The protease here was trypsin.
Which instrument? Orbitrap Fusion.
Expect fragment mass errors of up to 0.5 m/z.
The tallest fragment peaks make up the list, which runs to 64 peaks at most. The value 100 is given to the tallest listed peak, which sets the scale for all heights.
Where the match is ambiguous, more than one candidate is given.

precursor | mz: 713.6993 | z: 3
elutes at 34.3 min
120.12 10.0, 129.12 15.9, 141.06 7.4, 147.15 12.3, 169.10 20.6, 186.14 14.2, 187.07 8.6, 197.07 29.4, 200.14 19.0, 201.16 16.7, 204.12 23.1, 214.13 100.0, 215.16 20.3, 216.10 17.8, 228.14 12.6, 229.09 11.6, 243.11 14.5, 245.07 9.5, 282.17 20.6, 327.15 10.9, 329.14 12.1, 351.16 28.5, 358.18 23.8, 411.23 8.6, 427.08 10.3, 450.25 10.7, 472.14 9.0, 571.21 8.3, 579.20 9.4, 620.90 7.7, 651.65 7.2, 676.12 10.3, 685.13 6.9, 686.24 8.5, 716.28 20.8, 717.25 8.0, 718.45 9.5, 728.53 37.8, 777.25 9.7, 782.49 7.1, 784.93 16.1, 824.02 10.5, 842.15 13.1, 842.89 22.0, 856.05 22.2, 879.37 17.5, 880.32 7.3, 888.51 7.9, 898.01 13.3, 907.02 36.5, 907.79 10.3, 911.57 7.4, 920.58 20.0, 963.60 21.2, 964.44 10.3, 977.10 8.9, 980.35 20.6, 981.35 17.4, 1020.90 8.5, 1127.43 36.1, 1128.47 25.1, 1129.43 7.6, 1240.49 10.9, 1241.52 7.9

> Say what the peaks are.
mz,ion
147.15,y1
204.12,y2
351.16,y3
450.25,y4
579.20,y5
716.28,y6
879.37,y7
980.35,y8
1127.43,y9
1240.49,y10
620.90,y10²⁺
685.13,y11²⁺
728.53,y12²⁺
784.93,y13²⁺
842.89,y14²⁺
907.02,y15²⁺
963.60,y16²⁺
214.13,b2
327.15,b3
571.21,b5
129.12,y1-H2O
898.01,y15-H2O²⁺
197.07,b2-NH3
186.14,a2 or y2-H2O
120.12,F immonium
717.25,y6 isotope
880.32,y7 isotope
1128.47,y9 isotope
1241.52,y10 isotope

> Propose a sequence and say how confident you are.
VNIEDISQLFTYHEVFGK (99%)

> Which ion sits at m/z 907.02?
That peak, m/z 907.02, is y15²⁺: the last 15 residues (EDISQLFTYHEVFGK), charge 2+.